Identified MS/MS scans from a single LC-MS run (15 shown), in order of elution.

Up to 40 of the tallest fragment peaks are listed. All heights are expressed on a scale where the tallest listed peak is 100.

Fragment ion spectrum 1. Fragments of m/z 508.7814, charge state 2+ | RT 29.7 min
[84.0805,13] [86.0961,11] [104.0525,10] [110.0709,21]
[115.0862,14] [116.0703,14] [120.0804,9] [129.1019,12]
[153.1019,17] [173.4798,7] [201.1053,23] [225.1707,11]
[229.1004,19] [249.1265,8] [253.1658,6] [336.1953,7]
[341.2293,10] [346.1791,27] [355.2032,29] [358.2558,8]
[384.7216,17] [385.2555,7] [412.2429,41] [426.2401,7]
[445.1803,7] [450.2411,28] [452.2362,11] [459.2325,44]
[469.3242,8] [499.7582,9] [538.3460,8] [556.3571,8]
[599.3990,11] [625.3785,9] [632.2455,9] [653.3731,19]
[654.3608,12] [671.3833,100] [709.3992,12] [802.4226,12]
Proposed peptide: RLAKSDPMV
ID confidence: 99%
Precursor mass error: -0.2 ppm | Intensity explained: 51% | Source protein: Elongation factor 2 (EEF2, P13639) | Observed mass: 1015.548 Da
Peaks accounted for:
Imm-K-NH3	84.0805
Imm-L/I	86.0961
Imm-M	104.0525
internal PM-CO	201.1053
internal PM	229.1004
y2	249.1265
b2-NH3	253.1658
b6^2+	336.1953
b3	341.2293
y3	346.1791
b7^2+	384.7216
b8^2+	450.2411
b4	469.3242
b5-H2O	538.3460
b5	556.3571
b6-H2O	653.3731
b6-NH3	654.3608
b6	671.3833

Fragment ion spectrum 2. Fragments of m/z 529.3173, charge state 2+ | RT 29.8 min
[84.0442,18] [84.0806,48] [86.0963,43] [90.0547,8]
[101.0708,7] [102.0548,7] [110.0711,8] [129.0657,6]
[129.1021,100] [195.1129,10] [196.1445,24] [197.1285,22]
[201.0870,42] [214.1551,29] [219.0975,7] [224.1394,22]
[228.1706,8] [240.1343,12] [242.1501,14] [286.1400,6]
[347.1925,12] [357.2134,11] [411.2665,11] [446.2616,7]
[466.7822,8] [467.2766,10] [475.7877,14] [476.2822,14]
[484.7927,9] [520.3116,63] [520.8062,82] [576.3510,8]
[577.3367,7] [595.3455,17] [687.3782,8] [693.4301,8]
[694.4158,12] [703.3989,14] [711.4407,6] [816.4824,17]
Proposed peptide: QLIKEVKEA
ID confidence: 99%
Precursor mass error: +2.0 ppm | Intensity explained: 71% | Source protein: SCAN domain-containing protein 3 (SCAND3, Q6R2W3) | Observed mass: 1056.620 Da
Peaks accounted for:
Imm-E-H2O	84.0442
Imm-K-NH3	84.0806
Imm-L/I	86.0963
y1	90.0547
a1	101.0708
Imm-E	102.0548
y2-H2O	201.0870
a2	214.1551
y2	219.0975
b2-H2O	224.1394
internal VK	228.1706
b2	242.1501
y3	347.1925
internal KEV	357.2134
b7-H2O^2+	411.2665
y4	446.2616
b8-H2O^2+	475.7877
b8-NH3^2+	476.2822
b8^2+	484.7927
p-H2O^2+	520.3116
p-NH3^2+	520.8062
b5-NH3	595.3455
b6-H2O	693.4301
b6-NH3	694.4158
y6	703.3989
b6	711.4407
y7	816.4824

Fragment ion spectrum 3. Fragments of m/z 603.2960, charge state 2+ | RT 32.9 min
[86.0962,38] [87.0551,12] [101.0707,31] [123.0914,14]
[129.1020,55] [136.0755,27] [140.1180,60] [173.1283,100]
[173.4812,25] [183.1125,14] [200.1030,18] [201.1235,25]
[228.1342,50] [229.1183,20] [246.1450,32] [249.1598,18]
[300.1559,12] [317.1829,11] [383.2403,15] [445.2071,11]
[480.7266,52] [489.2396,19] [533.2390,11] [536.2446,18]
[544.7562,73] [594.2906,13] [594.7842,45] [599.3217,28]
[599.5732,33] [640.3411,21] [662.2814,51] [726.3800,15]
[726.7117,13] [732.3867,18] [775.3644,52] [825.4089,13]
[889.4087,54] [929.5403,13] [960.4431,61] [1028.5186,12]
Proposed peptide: KM[Oxidation]QEELNAQV
ID confidence: 99%
Precursor mass error: +1.4 ppm | Intensity explained: 56% | Source protein: Selenoprotein S (SELENOS, Q9BQE4) | Observed mass: 1204.577 Da
Peaks accounted for:
Imm-L/I	86.0962
Imm-N	87.0551
Imm-Q	101.0707
internal AQ	200.1030
y2-H2O	228.1342
y2-NH3	229.1183
y2	246.1450
y3-NH3	300.1559
y3	317.1829
b7^2+	445.2071
b8^2+	480.7266
b4	533.2390
b9-NH3^2+	536.2446
b9^2+	544.7562
p-H2O^2+	594.2906
p-NH3^2+	594.7842
b5	662.2814
b6	775.3644
b7-CH4SO	825.4089
b7	889.4087
b8	960.4431

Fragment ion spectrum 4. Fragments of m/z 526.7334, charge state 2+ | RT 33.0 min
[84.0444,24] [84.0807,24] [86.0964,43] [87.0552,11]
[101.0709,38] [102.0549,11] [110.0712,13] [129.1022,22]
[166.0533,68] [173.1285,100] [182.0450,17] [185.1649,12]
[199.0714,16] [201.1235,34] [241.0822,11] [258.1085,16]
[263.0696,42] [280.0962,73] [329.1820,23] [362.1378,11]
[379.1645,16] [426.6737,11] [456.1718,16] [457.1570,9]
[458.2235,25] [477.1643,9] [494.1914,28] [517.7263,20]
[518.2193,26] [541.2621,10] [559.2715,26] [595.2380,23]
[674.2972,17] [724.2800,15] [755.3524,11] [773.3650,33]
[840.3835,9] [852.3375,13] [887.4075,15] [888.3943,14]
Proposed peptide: SLQETDVNM[Oxidation]
ID confidence: 99%
Precursor mass error: +2.9 ppm | Intensity explained: 82% | Source protein: Nucleolar protein 11 (NOL11, Q9H8H0) | Observed mass: 1051.452 Da
Peaks accounted for:
Imm-E-H2O	84.0444
Imm-L/I	86.0964
Imm-N	87.0552
Imm-Q	101.0709
Imm-E	102.0549
y1	166.0533
a2	173.1285
b2	201.1235
internal QE	258.1085
y2-NH3	263.0696
y2	280.0962
b3	329.1820
y3-NH3	362.1378
y3	379.1645
b4	458.2235
y4-NH3	477.1643
y4	494.1914
p-H2O^2+	517.7263
p-NH3^2+	518.2193
b5-H2O	541.2621
b5	559.2715
y5	595.2380
b6	674.2972
y6	724.2800
b7-H2O	755.3524
b7	773.3650
y7	852.3375
b8	887.4075

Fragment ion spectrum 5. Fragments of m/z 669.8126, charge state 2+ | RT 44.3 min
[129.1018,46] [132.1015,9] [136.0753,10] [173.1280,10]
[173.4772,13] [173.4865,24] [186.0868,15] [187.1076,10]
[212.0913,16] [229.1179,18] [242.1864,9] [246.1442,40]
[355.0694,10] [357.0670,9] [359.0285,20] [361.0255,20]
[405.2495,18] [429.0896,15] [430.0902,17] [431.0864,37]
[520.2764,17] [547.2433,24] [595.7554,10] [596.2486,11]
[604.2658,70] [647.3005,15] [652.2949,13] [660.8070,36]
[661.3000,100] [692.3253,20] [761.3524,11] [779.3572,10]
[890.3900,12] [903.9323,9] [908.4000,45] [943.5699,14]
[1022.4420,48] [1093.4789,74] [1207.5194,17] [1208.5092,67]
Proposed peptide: KLYDGDSENANL
ID confidence: 99%
Precursor mass error: +0.5 ppm | Intensity explained: 63% | Source protein: Cubilin (CUBN, O60494) | Observed mass: 1337.611 Da
Peaks accounted for:
y1	132.1015
Imm-Y	136.0753
internal NA	186.0868
y2-NH3	229.1179
b2	242.1864
y2	246.1442
b3	405.2495
b4	520.2764
b10^2+	547.2433
b11-NH3^2+	595.7554
b11^2+	604.2658
y6	647.3005
p-H2O^2+	660.8070
p-NH3^2+	661.3000
b6	692.3253
b7-H2O	761.3524
b7	779.3572
b8-H2O	890.3900
b8	908.4000
b9	1022.4420
b10	1093.4789
b11	1207.5194

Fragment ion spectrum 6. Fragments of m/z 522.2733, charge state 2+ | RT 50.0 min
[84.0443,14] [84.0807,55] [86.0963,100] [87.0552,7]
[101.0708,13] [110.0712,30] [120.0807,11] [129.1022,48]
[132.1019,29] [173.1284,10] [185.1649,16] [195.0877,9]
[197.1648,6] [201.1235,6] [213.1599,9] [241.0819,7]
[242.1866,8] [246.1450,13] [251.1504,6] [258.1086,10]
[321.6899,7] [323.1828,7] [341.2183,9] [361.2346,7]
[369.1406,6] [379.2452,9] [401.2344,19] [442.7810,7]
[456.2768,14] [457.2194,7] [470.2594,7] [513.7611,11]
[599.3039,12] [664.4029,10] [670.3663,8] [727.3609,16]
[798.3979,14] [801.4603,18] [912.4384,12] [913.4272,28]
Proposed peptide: VLQEEQANL
ID confidence: 99%
Precursor mass error: +2.4 ppm | Intensity explained: 44% | Source protein: pre-rRNA 2'-O-ribose RNA methyltransferase FTSJ3 (FTSJ3, Q8IY81) | Observed mass: 1042.532 Da
Peaks accounted for:
Imm-E-H2O	84.0443
Imm-L/I	86.0963
Imm-N	87.0552
Imm-Q	101.0708
y1	132.1019
a2	185.1649
b2	213.1599
y2	246.1450
b3	341.2183
b4	470.2594
p-NH3^2+	513.7611
b5	599.3039
b6	727.3609
b7	798.3979
b8	912.4384

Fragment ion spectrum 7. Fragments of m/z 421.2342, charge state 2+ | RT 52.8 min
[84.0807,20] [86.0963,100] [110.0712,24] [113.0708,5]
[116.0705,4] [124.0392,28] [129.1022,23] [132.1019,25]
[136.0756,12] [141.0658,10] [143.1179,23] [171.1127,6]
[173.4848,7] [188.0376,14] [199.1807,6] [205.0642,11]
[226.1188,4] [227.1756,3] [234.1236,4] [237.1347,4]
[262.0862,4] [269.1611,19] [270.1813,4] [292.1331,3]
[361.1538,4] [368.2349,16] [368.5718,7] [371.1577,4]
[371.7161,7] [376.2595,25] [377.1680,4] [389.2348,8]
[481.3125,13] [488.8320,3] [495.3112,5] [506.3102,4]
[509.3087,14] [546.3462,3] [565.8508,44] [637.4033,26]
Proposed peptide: GM[Oxidation]GVIVHI
ID confidence: 99%
Precursor mass error: +1.3 ppm | Intensity explained: 48% | Source protein: Proteasome subunit beta type-3 (PSMB3, P49720) | Observed mass: 840.454 Da
Peaks accounted for:
Imm-L/I	86.0963
Imm-H	110.0712
y1	132.1019
b2-CH4SO	141.0658
b2	205.0642
internal VH	237.1347
b3	262.0862
y2	269.1611
internal GVI	270.1813
b4	361.1538
p-CH4SO^2+	389.2348
y4	481.3125
b6-CH4SO	509.3087
y6	637.4033

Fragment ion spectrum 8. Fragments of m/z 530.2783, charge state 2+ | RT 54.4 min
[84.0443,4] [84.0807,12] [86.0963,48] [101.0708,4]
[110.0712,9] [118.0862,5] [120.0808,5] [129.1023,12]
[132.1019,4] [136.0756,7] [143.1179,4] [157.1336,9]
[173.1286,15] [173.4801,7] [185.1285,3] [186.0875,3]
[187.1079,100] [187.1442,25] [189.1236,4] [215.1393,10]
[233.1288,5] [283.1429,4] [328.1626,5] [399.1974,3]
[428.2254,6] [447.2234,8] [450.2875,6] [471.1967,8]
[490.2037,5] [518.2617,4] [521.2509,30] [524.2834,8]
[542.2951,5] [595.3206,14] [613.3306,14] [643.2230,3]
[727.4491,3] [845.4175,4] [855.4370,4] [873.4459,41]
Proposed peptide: TLAGGAAAPYPA
ID confidence: 90%
Precursor mass error: +2.3 ppm | Intensity explained: 66% | Source protein: Protein shisa-5 (SHISA5, Q8N114) | Observed mass: 1058.542 Da
Peaks accounted for:
Imm-L/I	86.0963
Imm-Y	136.0756
internal LA-CO	157.1336
internal LA	185.1285
internal AGG	186.0875
y2	187.1079
a2	187.1442
b2	215.1393
y4	447.2234
y5	518.2617
b7-H2O	524.2834
b7	542.2951
b8-H2O	595.3206
b8	613.3306
y10	845.4175
b10-H2O	855.4370
b10	873.4459

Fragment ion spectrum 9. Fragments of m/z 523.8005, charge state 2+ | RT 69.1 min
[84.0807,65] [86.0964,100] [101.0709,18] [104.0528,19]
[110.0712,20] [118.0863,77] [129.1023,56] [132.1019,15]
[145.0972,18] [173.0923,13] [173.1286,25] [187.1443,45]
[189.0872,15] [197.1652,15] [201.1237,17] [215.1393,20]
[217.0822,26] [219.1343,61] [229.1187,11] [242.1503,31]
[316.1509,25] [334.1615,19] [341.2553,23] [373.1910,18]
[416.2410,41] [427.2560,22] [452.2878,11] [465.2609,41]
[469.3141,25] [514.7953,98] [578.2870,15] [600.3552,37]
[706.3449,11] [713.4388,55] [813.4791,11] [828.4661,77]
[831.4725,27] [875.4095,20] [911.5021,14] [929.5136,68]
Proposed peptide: KVLQMLDTV
ID confidence: 99%
Precursor mass error: +2.2 ppm | Intensity explained: 74% | Source protein: Kinase D-interacting substrate of 220 kDa (KIDINS220, Q9ULH0) | Observed mass: 1045.586 Da
Peaks accounted for:
Imm-K-NH3	84.0807
Imm-L/I	86.0964
Imm-Q	101.0709
Imm-M	104.0528
y1	118.0863
internal DT-CO	189.0872
y2-H2O	201.1237
internal DT	217.0822
y2	219.1343
internal LD	229.1187
internal LQ	242.1503
y3-H2O	316.1509
y3	334.1615
b3	341.2553
internal LQM	373.1910
b4-NH3	452.2878
b8^2+	465.2609
b4	469.3141
p-H2O^2+	514.7953
y5	578.2870
b5	600.3552
y6	706.3449
b6	713.4388
b7	828.4661
b8-H2O	911.5021
b8	929.5136

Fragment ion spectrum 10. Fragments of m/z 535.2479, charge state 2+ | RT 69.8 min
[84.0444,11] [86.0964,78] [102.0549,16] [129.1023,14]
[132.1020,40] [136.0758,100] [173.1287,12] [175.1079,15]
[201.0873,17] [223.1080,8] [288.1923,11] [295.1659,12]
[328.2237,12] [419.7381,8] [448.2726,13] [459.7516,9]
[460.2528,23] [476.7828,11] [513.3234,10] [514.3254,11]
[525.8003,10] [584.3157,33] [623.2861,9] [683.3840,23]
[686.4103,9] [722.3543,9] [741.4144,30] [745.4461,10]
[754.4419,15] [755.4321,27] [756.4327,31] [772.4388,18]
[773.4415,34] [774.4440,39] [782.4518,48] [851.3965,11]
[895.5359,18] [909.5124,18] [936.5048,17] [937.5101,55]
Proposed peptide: SM[Oxidation]FLGAVEEA
ID confidence: 90%
Precursor mass error: +1.4 ppm | Intensity explained: 17% | Source protein: Alpha-aminoadipic semialdehyde dehydrogenase (ALDH7A1, P49419) | Observed mass: 1068.481 Da
Peaks accounted for:
Imm-E-H2O	84.0444
Imm-L/I	86.0964
Imm-E	102.0549
y2-H2O	201.0873
b6	623.2861
b7	722.3543
b8	851.3965

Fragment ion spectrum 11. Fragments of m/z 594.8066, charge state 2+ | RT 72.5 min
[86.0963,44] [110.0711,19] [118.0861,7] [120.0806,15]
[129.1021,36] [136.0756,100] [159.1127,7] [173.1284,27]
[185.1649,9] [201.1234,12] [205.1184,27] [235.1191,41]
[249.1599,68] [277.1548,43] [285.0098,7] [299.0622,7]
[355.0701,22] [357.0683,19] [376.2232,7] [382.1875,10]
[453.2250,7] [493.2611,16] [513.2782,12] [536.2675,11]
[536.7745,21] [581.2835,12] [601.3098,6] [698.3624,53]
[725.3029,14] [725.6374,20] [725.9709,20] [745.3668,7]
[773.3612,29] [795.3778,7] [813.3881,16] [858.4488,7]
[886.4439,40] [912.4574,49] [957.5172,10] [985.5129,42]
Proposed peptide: YLVDPHFAQV
ID confidence: 99%
Precursor mass error: +1.0 ppm | Intensity explained: 57% | Source protein: Intermembrane lipid transfer protein VPS13B (VPS13B, Q7Z7G8) | Observed mass: 1187.599 Da
Peaks accounted for:
Imm-L/I	86.0963
Imm-H	110.0711
y1	118.0861
Imm-F	120.0806
Imm-Y	136.0756
internal PH	235.1191
a2	249.1599
b2	277.1548
b3	376.2232
internal PHF	382.1875
internal PHFA	453.2250
y9^2+	513.2782
b9^2+	536.2675
internal PHFAQ	581.2835
y5	601.3098
y6	698.3624
y7-H2O	795.3778
y7	813.3881
y8	912.4574

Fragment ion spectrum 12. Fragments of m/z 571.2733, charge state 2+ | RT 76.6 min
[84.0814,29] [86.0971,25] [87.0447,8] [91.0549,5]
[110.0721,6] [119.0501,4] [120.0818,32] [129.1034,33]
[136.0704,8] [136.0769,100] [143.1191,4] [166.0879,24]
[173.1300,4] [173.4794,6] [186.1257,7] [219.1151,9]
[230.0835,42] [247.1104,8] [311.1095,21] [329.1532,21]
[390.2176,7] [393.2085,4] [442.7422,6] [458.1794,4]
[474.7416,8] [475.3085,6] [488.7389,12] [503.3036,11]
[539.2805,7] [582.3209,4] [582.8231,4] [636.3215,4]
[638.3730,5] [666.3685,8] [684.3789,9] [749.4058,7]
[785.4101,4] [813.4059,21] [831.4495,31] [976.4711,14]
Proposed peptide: YM[Oxidation]FGKGIYF
ID confidence: 99%
Precursor mass error: +0.6 ppm | Intensity explained: 68% | Observed mass: 1140.532 Da
Peaks accounted for:
Imm-K-NH3	84.0814
Imm-L/I	86.0971
Imm-F	120.0818
Imm-Y	136.0769
y1	166.0879
internal GK	186.1257
b2-CH4SO	247.1104
b2	311.1095
y2	329.1532
internal FGKG	390.2176
b3	458.1794
b8^2+	488.7389
p-CH4SO^2+	539.2805
b6-CH4SO	636.3215
y6	684.3789
b7-CH4SO	749.4058
a7	785.4101
b7	813.4059
y7	831.4495
b8	976.4711

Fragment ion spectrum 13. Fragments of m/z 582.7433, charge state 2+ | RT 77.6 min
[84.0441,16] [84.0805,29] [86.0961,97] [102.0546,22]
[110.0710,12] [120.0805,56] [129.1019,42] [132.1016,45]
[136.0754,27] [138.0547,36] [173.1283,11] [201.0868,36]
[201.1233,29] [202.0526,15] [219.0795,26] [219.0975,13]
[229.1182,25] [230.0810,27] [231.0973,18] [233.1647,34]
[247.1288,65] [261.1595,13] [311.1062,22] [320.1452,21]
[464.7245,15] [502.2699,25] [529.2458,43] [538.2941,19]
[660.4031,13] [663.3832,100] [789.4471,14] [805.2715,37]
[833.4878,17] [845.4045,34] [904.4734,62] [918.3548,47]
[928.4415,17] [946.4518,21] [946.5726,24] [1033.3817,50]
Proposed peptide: YM[Oxidation]YSDEIDL
ID confidence: 99%
Precursor mass error: +2.4 ppm | Intensity explained: 35% | Source protein: BTB/POZ domain-containing protein 6 (BTBD6, Q96KE9) | Observed mass: 1163.472 Da
Peaks accounted for:
Imm-E-H2O	84.0441
Imm-L/I	86.0961
Imm-E	102.0546
y1	132.1016
Imm-Y	136.0754
y2-H2O	229.1182
y2	247.1288
b2	311.1062
b6	805.2715
b7	918.3548
b8	1033.3817
Probable co-eluting peptide: AM[Oxidation]LGLPPLSHI/2 at m/z 582.83, with b2 219.0795, b5 502.2699, y6 663.3832, y8 833.4878, y9 946.5726

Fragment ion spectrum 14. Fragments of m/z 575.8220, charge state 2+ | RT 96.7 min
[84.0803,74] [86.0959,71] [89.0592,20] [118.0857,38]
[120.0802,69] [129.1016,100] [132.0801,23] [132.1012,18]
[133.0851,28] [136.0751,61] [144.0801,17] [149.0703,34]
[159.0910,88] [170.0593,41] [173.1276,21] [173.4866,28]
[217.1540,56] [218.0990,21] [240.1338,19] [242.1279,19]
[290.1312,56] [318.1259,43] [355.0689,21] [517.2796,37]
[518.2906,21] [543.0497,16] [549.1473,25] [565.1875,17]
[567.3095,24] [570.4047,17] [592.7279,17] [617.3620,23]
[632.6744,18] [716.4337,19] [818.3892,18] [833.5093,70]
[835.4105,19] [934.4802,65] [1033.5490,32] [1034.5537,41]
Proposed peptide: WMFEKLVVV
ID confidence: 99%
Precursor mass error: +3.3 ppm | Intensity explained: 55% | Source protein: Vacuole membrane protein 1 (VMP1, Q96GC9) | Observed mass: 1149.629 Da
Peaks accounted for:
Imm-K-NH3	84.0803
Imm-L/I	86.0959
y1	118.0857
Imm-F	120.0802
Imm-W	159.0910
y2	217.1540
a2	290.1312
b2	318.1259
b8^2+	517.2796
p-NH3^2+	567.3095
b6-NH3	818.3892
y7	833.5093
b6	835.4105
b7	934.4802
b8	1033.5490
b8 13C	1034.5537

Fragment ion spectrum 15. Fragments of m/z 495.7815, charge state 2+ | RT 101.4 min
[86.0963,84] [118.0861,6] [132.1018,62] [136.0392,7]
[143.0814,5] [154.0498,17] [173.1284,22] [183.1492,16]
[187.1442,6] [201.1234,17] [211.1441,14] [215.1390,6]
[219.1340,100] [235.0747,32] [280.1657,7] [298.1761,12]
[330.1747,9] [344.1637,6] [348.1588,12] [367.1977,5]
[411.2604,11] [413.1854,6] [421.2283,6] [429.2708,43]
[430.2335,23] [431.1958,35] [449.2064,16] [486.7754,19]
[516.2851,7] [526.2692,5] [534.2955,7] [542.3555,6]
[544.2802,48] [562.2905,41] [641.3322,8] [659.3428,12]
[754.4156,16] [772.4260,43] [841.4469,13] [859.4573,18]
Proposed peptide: SM[Oxidation]LTLPLSL
ID confidence: 99%
Precursor mass error: +1.7 ppm | Intensity explained: 85% | Source protein: Ubl carboxyl-terminal hydrolase 18 (USP18, Q9UMW8) | Observed mass: 989.548 Da
Peaks accounted for:
Imm-L/I	86.0963
y1	132.1018
internal LP-CO	183.1492
internal LT-CO	187.1442
y2-H2O	201.1234
internal LP	211.1441
internal LT	215.1390
y2	219.1340
b2	235.0747
internal PLS-H2O	280.1657
internal PLS	298.1761
b3	348.1588
y4-H2O	411.2604
y4	429.2708
b4-H2O	431.1958
b4	449.2064
p-H2O^2+	486.7754
a5	534.2955
y5	542.3555
b5-H2O	544.2802
b5	562.2905
b6-H2O	641.3322
b6	659.3428
b7-H2O	754.4156
b7	772.4260
b8-H2O	841.4469
b8	859.4573

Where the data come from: Species sampled: Homo sapiens. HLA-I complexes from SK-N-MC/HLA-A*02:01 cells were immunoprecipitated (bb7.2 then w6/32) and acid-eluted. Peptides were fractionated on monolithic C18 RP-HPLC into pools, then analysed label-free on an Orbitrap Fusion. Sample details: run type: fraction series; strain: SK-N-MC expressing HLA-A*02:01; material: cells; health: Ewing sarcoma; treatment: interferon gamma; dose: 100 IU/mL; time: 24 h; extract: HLA class I peptides (bb7.2 immunoprecipitation); fraction: 3. A protease was not used on the sample before the peptides were measured. These are HCD spectra acquired on Orbitrap Fusion.